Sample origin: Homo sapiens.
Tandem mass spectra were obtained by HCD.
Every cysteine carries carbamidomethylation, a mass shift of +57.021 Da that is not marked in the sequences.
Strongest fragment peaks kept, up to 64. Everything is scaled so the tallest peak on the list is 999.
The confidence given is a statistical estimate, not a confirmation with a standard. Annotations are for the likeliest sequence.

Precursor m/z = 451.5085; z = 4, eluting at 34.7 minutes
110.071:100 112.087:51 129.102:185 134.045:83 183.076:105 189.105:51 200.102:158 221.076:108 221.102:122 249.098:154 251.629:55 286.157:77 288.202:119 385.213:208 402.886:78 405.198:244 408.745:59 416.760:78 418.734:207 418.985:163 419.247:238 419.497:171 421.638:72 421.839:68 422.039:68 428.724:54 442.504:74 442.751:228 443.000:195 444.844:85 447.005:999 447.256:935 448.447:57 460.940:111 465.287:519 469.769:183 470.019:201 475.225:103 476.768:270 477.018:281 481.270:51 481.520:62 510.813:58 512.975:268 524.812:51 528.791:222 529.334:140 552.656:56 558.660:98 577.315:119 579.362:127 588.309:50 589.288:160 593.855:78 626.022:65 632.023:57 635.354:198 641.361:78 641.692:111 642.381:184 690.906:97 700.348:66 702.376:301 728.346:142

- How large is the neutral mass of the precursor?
  1802.005 Da, found by subtracting 1.00728 from the m/z and multiplying the difference by 4.

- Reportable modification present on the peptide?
  No, none.

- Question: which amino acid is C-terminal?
  Leucine or isoleucine, written L/I.

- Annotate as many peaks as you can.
  579.36 -> y5 | 416.76 -> y7(2+) +PR | 465.29 -> y8(2+) +P | 529.33 -> y9(2+) +K | 593.86 -> y10(2+) +E | 642.38 -> y11(2+) +P | 690.91 -> y12(2+) +P | 460.94 -> y12(3+) | 512.98 -> y13(3+) +R | 558.66 -> y14(3+) +H | 419.25 -> y14(4+) | 249.10 -> b2-H2O | 405.20 -> b3-H2O | 251.63 -> b4-H2O(2+) | 728.35 -> b6-H2O | 428.72 -> b7-H2O(2+) | 447.01 -> precursor-H2O(4+) | 447.26 -> precursor-NH3(4+) | 110.07 -> Imm-H | 112.09 -> Imm-R-NH3 | 419.50 -> y14(4+) M+1

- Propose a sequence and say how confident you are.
  EHRPPEKPPRPPRPL (confidence 0.99)